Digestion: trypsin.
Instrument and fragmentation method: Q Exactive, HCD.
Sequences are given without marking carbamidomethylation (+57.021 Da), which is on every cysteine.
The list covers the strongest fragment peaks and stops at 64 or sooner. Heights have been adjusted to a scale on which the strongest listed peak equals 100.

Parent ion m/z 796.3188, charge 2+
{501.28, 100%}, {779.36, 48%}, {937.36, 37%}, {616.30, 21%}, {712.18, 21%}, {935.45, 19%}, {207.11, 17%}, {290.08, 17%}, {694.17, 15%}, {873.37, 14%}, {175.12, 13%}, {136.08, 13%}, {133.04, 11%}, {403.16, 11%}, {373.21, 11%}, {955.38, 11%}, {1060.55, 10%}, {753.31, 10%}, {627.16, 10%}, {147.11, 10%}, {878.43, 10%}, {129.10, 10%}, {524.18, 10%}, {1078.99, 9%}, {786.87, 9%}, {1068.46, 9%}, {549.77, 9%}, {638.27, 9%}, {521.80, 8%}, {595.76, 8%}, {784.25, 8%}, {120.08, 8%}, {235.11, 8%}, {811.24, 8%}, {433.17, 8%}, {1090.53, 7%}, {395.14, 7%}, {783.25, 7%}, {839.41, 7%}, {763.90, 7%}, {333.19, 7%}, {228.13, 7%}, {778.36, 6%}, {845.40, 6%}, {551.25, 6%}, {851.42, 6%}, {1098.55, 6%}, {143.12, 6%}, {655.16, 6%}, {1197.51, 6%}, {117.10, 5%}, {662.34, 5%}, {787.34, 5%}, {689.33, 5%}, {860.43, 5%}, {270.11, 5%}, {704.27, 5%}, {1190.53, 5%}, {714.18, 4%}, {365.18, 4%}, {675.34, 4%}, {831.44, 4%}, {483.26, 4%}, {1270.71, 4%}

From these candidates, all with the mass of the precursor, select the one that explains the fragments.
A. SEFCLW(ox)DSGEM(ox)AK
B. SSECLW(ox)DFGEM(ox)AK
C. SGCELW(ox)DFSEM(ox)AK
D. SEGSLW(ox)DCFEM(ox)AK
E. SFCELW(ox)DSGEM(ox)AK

Pick E, SFCELW(ox)DSGEM(ox)AK.

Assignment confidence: 90%
Fragment matches:
120.08,Imm-F
129.10,y1-H2O
133.04,Imm-C(cam)
147.11,y1
207.11,a2
235.11,b2
365.18,y3
395.14,b3
403.16,int. CEL
524.18,b4
551.25,y5
638.27,y6
753.31,y7
937.36,y8-H2O
955.38,y8
1068.46,y9
1197.51,y10